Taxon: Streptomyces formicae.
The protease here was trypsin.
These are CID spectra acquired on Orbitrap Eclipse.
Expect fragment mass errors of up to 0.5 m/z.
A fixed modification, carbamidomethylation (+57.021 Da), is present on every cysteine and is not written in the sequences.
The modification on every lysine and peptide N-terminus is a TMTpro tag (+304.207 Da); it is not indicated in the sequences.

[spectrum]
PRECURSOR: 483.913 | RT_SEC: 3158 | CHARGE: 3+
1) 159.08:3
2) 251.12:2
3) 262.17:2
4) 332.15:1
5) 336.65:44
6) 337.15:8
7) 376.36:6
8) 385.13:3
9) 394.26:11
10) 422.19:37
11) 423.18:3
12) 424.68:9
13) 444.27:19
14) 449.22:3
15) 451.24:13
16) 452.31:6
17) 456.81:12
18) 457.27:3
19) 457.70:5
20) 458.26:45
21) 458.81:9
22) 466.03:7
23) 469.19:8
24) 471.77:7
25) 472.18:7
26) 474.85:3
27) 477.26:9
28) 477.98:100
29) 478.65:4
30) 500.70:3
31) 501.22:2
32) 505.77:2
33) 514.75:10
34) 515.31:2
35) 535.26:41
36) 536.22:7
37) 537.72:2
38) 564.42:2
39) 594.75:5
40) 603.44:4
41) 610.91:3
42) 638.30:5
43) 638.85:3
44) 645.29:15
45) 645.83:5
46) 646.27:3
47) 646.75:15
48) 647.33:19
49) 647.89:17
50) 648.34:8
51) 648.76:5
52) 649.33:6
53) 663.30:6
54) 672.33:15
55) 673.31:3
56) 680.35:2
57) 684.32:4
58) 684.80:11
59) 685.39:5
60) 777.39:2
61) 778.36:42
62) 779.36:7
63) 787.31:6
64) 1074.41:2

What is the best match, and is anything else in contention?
{"ATWDHLCSR": 0.99}

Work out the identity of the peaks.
{"immonium W": 159.08, "y2+": 262.17, "y5++": 336.65, "b1+": 376.36, "y6++": 394.26, "y3+": 422.19, "y3+ isotope": 423.18, "b5++": 458.26, "b2+": 477.26, "prec-H2O+++": 477.98, "b6-H2O++": 505.77, "b6++": 514.75, "y4+": 535.26, "y4+ isotope": 536.22, "b7++": 594.75, "b8++": 638.30, "b3-H2O+": 645.29, "b3+": 663.30, "y5+": 672.33, "y5+ isotope": 673.31, "b4+": 778.36, "b4+ isotope": 779.36, "y6+": 787.31, "y8+": 1074.41}

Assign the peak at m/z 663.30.
m/z 663.30 = b3+; the first 3 residues (ATW), charge 1+.

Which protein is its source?
Uncharacterized protein (KY5_1559, A0A291Q517), residues 39 to 47.

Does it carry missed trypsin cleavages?
The peptide contains none.